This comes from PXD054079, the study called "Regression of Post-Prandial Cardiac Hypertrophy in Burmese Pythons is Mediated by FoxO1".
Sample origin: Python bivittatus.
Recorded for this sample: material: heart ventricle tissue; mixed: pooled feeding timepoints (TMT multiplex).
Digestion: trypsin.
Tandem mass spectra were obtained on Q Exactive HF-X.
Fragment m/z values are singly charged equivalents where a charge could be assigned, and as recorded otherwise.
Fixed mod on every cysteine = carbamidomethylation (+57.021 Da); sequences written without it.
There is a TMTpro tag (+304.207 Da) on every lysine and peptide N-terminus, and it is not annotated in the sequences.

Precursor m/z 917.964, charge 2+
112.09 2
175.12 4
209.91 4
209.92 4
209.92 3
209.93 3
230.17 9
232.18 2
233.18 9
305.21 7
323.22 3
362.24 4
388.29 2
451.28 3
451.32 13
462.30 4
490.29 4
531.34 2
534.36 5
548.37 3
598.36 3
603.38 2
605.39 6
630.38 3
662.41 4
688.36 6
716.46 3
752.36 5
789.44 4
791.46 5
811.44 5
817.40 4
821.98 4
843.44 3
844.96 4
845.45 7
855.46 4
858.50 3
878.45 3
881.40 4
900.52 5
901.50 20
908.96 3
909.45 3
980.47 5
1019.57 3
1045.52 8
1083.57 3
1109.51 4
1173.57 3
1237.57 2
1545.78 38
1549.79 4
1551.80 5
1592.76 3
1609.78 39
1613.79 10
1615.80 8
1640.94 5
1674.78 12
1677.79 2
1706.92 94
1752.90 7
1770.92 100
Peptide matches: {"GQM[+15.9949]DEVEQM[+15.9949]K": 0.90}
Chemical formula: C63[13C]14H129N15[15N]4O27S2
Theoretical neutral mass: 1833.9098 Da
Bonds covered: 8 of 9
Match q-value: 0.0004
Protein: Hsp70-binding protein 1 (HSPBP1, A0A9F2QXJ9)
Location: 58-67
Organism: Python bivittatus
Measured neutral mass: 1833.913 Da
Peaks accounted for: {"305.21": "cleaved tag", "362.24": "b1", "451.32": "y1", "462.30": "a2", "490.29": "b2", "534.36": "y2-CH4SO", "598.36": "y2", "662.41": "y3-CH4SO", "688.36": "b4-CH4SO", "752.36": "b4", "791.46": "y4-CH4SO", "817.40": "b5-CH4SO", "855.46": "y4", "881.40": "b5", "908.96": "precursor-H2O++", "909.45": "precursor-NH3++", "980.47": "b6", "1019.57": "y6-CH4SO", "1045.52": "b7-CH4SO", "1083.57": "y6", "1109.51": "b7", "1173.57": "b8-CH4SO", "1237.57": "b8"}